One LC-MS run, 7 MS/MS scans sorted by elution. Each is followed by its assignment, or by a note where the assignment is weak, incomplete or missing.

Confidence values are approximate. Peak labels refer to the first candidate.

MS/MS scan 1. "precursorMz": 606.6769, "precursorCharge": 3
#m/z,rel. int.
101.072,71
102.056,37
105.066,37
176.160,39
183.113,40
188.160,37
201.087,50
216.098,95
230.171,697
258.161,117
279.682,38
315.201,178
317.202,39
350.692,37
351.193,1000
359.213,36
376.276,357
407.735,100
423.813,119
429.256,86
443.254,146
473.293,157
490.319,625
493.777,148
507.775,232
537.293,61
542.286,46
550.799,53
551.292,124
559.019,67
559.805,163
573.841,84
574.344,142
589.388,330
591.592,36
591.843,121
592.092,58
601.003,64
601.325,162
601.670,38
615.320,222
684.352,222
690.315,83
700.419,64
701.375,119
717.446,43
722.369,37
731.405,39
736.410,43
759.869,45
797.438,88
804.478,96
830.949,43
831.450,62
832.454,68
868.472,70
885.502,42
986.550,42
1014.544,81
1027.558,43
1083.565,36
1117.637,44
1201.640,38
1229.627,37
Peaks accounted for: 351.193 b4++, 230.171 tag ion, 490.319 y2, 376.276 y1, 589.388 y3, 507.775 b7++, 684.352 b4-NH3, 615.320 b9++, 473.293 y2-NH3, 493.777 y7-H2O++, 443.254 b6++, 551.292 b8++, 701.375 b4, 258.161 b2++, 407.735 b5++, 804.478 y5, 216.098 internal SQ, 797.438 b5-NH3, 1014.544 b7, 101.072 immonium Q, 868.472 b6-NH3, 700.419 y4-NH3, 601.003 precursor-NH3+++, 201.087 internal AE, 542.286 b8-H2O++, 1117.637 y8, 717.446 y4, 885.502 b6, 986.550 y7-H2O, 1201.640 a9, 102.056 immonium E, 1229.627 b9, 359.213 b1, 1083.565 b8-H2O
Best hit: [TMT6plex]-ERADIAESQVNK[TMT6plex]
Assignment confidence: 99%
Error: +2.2 ppm | Peptide ends: one end was not made by the enzyme | Residues the ladder does not order: A3-D4

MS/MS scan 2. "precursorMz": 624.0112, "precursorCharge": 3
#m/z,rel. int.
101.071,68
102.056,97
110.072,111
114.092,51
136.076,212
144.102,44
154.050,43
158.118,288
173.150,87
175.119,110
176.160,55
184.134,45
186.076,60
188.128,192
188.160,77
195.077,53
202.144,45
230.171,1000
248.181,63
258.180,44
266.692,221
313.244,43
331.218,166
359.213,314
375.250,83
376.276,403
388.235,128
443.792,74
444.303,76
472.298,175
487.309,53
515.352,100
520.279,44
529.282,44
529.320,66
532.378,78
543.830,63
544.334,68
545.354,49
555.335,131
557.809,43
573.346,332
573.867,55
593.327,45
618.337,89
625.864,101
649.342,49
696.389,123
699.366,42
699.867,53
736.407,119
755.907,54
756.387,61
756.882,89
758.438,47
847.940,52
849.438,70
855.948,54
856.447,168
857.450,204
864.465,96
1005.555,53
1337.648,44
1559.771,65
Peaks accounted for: none
Best hit: none found

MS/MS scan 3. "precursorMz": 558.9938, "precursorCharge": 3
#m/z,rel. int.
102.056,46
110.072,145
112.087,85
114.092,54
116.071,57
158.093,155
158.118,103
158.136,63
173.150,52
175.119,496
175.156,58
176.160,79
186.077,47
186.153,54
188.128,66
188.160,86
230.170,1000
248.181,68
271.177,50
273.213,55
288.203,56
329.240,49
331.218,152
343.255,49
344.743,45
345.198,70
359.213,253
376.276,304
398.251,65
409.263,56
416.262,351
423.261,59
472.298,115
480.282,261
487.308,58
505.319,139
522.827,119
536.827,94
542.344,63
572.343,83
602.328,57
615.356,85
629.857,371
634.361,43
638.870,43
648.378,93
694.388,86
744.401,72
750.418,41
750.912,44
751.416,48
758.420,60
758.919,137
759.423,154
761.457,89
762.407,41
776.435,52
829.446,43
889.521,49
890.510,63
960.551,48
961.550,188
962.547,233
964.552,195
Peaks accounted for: 230.170 tag ion, 175.119 y1, 629.857 b7++, 416.262 y3, 480.282 b4++, 359.213 b1, 158.093 y1-NH3, 331.218 a1, 536.827 b5++, 112.087 immonium R-NH3, 572.343 b6++, 398.251 y3-H2O, 423.261 b3++, 602.328 y5, 288.203 y2, 271.177 y2-NH3, 102.056 immonium E, 829.446 y7
Best hit: [TMT6plex]-EK[TMT6plex]ENIADQLR at M+1
Assignment confidence: 99%
Residues the ladder does not order: K2-E3

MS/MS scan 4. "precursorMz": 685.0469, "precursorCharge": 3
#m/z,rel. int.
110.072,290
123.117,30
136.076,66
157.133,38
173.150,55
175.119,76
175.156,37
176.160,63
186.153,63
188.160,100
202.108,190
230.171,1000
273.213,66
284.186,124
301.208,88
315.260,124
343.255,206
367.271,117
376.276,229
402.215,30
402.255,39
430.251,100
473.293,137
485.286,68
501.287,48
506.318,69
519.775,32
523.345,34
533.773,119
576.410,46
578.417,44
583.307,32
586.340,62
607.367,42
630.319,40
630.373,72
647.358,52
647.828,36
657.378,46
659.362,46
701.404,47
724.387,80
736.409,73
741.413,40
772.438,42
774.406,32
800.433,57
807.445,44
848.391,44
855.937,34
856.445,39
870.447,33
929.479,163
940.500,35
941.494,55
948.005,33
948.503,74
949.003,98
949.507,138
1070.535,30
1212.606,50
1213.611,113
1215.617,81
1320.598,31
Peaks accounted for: 230.171 tag ion, 376.276 y1, 343.255 b1, 473.293 y4++, 315.260 a1, 367.271 y2++, 736.409 b4, 506.318 b2, 136.076 immonium Y, 659.362 y7++, 807.445 b5, 607.367 b3, 856.445 y10++ iso1, 855.937 y10++, 774.406 y9++, 1320.598 b9
Best hit: [TMT6plex]-LYTEAWDN[Ammonia-loss]DK[TMT6plex]K[TMT6plex]
Assignment confidence: 75%

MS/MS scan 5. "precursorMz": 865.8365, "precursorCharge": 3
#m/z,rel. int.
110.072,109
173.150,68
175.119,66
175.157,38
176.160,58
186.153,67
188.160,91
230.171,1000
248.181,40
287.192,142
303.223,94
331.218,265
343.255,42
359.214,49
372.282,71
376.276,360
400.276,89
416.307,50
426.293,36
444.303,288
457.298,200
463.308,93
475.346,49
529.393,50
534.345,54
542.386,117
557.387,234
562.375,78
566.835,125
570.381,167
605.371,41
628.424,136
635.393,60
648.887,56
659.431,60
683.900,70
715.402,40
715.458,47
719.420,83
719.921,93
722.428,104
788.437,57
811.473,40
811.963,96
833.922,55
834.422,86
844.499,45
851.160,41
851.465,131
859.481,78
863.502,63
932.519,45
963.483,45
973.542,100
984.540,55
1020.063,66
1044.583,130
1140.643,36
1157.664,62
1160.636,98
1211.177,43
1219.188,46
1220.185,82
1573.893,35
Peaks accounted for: 230.171 tag ion, 376.276 y1, 444.303 b2, 331.218 b1, 557.387 b3, 628.424 b4, 851.465 y6, 1044.583 b8, 722.428 y5, 973.542 b7, 303.223 a1, 719.921 y10++ iso1, 463.308 y2, 719.420 y10++, 683.900 y9++, 1157.664 b9, 635.393 y4, 534.345 y3, 416.307 a2, 529.393 a3, 715.458 b5, 844.499 b6, 811.473 y12++, 426.293 b2-H2O
Best hit: [TMT6plex]-TLLASEEAIAASK[TMT6plex]Q[Deamidated]STASK[TMT6plex] at M+1
Assignment confidence: 90%
Residues the ladder does not order: A11-K13

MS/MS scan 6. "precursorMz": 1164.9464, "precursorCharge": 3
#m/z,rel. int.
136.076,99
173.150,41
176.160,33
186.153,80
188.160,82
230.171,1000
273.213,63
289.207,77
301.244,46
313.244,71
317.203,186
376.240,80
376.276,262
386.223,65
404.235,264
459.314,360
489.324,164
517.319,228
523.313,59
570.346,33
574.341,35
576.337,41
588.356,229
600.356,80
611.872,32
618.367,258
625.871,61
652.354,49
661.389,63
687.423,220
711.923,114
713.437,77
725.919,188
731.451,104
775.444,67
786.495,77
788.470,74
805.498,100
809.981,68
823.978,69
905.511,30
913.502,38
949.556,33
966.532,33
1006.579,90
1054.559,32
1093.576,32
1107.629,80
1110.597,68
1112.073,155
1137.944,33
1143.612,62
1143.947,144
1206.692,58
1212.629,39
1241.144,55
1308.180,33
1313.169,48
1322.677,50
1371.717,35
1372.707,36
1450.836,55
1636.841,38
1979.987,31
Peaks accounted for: none
Best hit: no peptide assigned

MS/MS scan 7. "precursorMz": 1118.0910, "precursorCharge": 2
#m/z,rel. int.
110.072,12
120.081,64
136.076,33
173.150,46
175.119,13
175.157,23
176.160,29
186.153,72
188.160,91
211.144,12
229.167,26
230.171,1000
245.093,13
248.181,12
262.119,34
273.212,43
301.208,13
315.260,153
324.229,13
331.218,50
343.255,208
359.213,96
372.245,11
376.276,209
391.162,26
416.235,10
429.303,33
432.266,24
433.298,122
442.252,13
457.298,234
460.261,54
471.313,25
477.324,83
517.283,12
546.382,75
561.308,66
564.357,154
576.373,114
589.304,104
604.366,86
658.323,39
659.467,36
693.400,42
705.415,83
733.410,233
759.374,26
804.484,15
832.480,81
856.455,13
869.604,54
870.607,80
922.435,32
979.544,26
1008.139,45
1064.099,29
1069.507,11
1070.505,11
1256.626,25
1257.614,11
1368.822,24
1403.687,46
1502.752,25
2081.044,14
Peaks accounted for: 230.171 tag ion, 457.298 b2, 733.410 b4, 376.276 y1, 343.255 b1, 564.357 y3, 315.260 a1, 576.373 a3, 604.366 b3, 477.324 y2, 705.415 a4, 832.480 b5, 120.081 immonium F, 1403.687 y10, 693.400 y4, 262.119 internal NF, 136.076 immonium Y, 429.303 a2, 979.544 b6, 391.162 internal NFE, 1256.626 y9, 1502.752 y11, 804.484 a5, 856.455 y5
Best hit: [TMT6plex]-INFEVFTD[Dehydrated]TTYESTK[TMT6plex]
Assignment confidence: 55%
Not ruled out: [TMT6plex]-INFEVFT[Dehydrated]DTTYESTK[TMT6plex] (15%); [TMT6plex]-INFEVFTDT[Dehydrated]TYESTK[TMT6plex] (10%); [TMT6plex]-INFEVFTDTT[Dehydrated]YESTK[TMT6plex] (10%)
The fragments leave the site open.

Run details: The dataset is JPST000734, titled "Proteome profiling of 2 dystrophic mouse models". Species sampled: Mus musculus. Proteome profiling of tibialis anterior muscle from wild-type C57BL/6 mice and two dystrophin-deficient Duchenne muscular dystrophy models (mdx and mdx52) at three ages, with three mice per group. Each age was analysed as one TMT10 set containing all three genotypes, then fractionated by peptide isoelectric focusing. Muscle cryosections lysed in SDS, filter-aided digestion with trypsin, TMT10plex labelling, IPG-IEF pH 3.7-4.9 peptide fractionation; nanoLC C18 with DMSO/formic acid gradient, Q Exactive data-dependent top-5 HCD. Sample details: strain: C57BL/6 background; material: tibialis anterior muscle; health: mixed: healthy and Duchenne muscular dystrophy models; time: 16 weeks of age; multiplexed genotypes: wild type, mdx, mdx52 (3 mice each); fraction: IEF fraction 55. Protein cleavage by trypsin. Tandem mass spectra were obtained on Q Exactive by means of HCD fragmentation.